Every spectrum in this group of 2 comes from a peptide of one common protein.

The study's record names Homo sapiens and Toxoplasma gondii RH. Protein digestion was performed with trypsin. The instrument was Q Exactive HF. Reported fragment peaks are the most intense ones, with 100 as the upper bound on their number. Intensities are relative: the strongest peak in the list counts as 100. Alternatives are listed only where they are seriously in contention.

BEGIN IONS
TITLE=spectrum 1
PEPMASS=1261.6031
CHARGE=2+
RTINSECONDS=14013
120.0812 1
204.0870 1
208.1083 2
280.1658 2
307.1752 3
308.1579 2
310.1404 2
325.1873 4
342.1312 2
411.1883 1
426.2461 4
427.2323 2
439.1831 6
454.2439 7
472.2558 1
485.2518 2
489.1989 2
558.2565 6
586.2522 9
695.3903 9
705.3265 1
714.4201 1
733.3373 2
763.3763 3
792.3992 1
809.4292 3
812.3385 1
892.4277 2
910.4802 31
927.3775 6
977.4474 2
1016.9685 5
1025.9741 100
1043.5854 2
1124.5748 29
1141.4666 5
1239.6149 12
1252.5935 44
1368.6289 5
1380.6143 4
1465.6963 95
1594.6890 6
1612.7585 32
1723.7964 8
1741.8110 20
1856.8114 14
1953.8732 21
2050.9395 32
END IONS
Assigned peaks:
* 120.0812 = imm(F)
* 208.1083 = b2-18
* 307.1752 = b3-18
* 308.1579 = b3-17
* 310.1404 = internal PPD
* 325.1873 = b3
* 342.1312 = internal PDE
* 439.1831 = internal PPDE
* 454.2439 = b4-18
* 472.2558 = b4
* 485.2518 = y3
* 489.1989 = internal PDEF
* 586.2522 = internal PPDEF
* 695.3903 = y5
* 763.3763 = b7-18
* 792.3992 = y6-17
* 809.4292 = y6
* 892.4277 = b8-18
* 910.4802 = y7
* 977.4474 = y16^2
* 1016.9685 = y17-18^2
* 1025.9741 = y17^2
* 1124.5748 = y9
* 1239.6149 = y10
* 1252.5935 = p-18^2
* 1368.6289 = y11
* 1380.6143 = b12-18
* 1465.6963 = y12
* 1594.6890 = b14-18
* 1612.7585 = y13
* 1723.7964 = y14-18
* 1741.8110 = y14
* 1953.8732 = y16
* 2050.9395 = y17
Candidate peptides:
* QPVFPPDEFPEDVDTNPIYFR, 0.99

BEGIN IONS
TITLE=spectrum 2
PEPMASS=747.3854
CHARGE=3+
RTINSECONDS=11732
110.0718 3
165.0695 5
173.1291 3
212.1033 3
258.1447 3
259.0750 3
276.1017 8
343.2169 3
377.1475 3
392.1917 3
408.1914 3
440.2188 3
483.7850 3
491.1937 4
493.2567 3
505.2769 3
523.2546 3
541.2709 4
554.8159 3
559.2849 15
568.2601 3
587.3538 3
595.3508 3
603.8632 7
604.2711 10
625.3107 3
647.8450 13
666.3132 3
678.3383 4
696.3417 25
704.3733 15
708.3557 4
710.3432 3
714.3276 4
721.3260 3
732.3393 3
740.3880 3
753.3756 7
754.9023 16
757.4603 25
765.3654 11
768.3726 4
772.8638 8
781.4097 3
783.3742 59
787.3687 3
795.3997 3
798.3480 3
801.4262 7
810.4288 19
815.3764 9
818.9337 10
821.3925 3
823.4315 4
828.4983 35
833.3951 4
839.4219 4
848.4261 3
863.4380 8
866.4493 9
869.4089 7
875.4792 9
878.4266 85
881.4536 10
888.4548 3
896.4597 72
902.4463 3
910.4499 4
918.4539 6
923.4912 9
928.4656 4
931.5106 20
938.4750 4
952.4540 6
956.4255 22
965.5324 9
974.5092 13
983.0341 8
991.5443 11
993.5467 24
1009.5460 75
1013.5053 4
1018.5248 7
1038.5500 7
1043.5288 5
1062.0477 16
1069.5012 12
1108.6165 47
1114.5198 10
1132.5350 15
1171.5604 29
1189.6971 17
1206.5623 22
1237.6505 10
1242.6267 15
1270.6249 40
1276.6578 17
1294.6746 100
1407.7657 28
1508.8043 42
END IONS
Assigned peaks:
* 110.0718 = imm(H)
* 212.1033 = b2-64
* 259.0750 = b2-17
* 276.1017 = b2
* 377.1475 = b3
* 392.1917 = y7^2
* 440.2188 = y8-17^2
* 491.1937 = b4
* 505.2769 = y9^2
* 541.2709 = y5-18
* 554.8159 = y10^2
* 559.2849 = y5
* 604.2711 = b5
* 647.8450 = y12^2
* 678.3383 = y6-18
* 696.3417 = y6
* 704.3733 = y13^2
* 714.3276 = b6-18
* 732.3393 = b6
* 754.9023 = y14^2
* 765.3654 = y7-18
* 783.3742 = y7
* 810.4288 = y15-17^2
* 815.3764 = b7-18
* 818.9337 = y15^2
* 833.3951 = b7
* 875.4792 = y16^2
* 896.4597 = y8
* 923.4912 = y17-18^2
* 928.4656 = b17^2
* 974.5092 = y18-17^2
* 983.0341 = y18^2
* 991.5443 = y9-18
* 1009.5460 = y9
* 1038.5500 = y19-17^2
* 1108.6165 = y10
* 1114.5198 = b10-18
* 1132.5350 = b10
* 1237.6505 = y11
* 1276.6578 = y12-18
* 1294.6746 = y12
* 1407.7657 = y13
* 1508.8043 = y14
Candidate peptides:
* M[Oxidation]QTNLQTLGEVLLSHSSTHK, 0.99

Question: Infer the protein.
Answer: Rhoptry protein ROP2A (BN1205_030050, B9QMZ2, Toxoplasma gondii).

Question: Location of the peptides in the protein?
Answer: QPVFPPDEFPEDVDTNPIYFR (186-206), MQTNLQTLGEVLLSHSSTHK (373-392).

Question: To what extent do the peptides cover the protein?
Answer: Of 575 residues, they cover 41 (7%).